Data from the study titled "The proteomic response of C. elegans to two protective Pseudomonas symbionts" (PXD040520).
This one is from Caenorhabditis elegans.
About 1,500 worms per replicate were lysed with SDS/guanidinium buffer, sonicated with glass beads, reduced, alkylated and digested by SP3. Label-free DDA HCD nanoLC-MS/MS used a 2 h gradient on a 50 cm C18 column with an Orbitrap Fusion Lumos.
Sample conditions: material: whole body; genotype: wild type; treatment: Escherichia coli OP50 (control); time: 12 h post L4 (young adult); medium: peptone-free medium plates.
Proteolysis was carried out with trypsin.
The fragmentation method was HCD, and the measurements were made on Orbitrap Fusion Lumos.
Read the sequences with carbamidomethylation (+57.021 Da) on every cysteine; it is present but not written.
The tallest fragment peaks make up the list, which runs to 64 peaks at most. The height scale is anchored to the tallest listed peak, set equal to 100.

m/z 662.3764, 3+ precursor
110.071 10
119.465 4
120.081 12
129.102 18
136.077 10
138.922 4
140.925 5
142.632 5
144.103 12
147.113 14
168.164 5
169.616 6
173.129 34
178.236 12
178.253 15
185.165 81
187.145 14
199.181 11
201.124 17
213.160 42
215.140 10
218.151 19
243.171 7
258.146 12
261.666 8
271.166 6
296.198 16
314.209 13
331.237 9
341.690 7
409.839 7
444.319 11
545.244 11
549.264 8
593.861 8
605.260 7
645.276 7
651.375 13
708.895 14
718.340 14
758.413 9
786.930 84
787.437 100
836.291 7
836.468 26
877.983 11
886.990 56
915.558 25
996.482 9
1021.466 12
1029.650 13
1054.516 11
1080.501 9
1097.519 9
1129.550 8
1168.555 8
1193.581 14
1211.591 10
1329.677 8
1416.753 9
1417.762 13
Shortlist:
- LVTVGVDDSAIKDIDLLAK (very high, 99%)
Chemical formula: C88H153N21O30 | Theoretical neutral mass: 1984.1092 Da | Precursor mass error: -0.9 ppm | Bond coverage: 12 of 18 | From protein: Centromere/kinetochore protein zw10 homolog (czw-1, Q19642) | Measured neutral mass: 1984.107 Da | Residues the ladder does not order: L1-V2, S9-I11, K12-D15
Ion assignments: 129.102 y1-H2O, 147.113 y1, 185.165 a2, 201.124 y2-NH3, 213.160 b2, 218.151 y2, 258.146 TVG internal, 296.198 b3-H2O, 314.209 b3, 331.237 y3, 444.319 y4, 593.861 y11²⁺, 651.375 y12²⁺, 708.895 y13²⁺, 758.413 y14²⁺, 786.930 y15²⁺, 787.437 y15²⁺+i, 836.468 y16²⁺, 877.983 y17-H2O²⁺, 886.990 y17²⁺, 915.558 y8, 1416.753 y13, 1417.762 y13+i